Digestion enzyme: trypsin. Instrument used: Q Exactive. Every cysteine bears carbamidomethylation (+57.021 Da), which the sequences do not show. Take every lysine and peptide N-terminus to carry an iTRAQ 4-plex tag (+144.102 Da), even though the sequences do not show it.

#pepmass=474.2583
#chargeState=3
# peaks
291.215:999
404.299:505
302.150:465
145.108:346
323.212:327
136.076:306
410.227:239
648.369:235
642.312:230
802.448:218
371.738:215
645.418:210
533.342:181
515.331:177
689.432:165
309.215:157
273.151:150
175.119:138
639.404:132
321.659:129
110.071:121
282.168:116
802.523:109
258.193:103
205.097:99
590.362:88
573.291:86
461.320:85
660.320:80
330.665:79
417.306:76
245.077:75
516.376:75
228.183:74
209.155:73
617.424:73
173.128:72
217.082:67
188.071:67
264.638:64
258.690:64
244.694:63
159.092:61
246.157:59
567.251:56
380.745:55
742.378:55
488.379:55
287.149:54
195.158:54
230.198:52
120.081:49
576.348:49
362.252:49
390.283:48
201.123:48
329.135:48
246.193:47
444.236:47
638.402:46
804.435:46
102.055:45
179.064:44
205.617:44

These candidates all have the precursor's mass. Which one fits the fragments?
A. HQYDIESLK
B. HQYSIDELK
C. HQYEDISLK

Candidate B: HQYSIDELK. b and y ions with a match: 7 for A, 11 for B and 7 for C.

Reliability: high
Peak labels: y1 +K (291.215), y2 +L (404.299), y3 +E (533.342), y4 +D (648.369), b1 +H (282.168), b2 +Q (410.227), b2 2+ (205.617), b3 +Y (573.291), b3 2+ (287.149), b4 +S (660.320), b4 2+ (330.665), y3-H2O (515.331), b4-H2O (642.312), b4-H2O 2+ (321.659), internal SI-CO (173.128), internal SI (201.123), internal DE-CO (217.082), internal DE (245.077), Imm-E (102.055), Imm-H (110.071), Imm-Y (136.076), whole tag (145.108)